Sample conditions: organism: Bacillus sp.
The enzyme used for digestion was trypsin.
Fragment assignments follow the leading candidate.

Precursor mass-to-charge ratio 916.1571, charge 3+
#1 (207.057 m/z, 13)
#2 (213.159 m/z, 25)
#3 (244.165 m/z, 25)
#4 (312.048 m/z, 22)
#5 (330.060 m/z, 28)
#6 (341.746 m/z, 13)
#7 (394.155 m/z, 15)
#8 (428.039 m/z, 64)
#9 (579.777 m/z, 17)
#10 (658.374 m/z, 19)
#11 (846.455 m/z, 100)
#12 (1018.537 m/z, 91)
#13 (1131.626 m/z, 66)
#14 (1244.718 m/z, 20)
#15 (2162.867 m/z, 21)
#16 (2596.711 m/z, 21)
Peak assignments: 846.455 is y8, 1018.537 is y10 +TA, 1131.626 is y11 +I, 1244.718 is y12 +I, 213.159 is b2 +LV, 658.374 is y6-NH3
Call: LVTNEETHYSKTVIITAGNGAFKPR
Estimated probability: 60%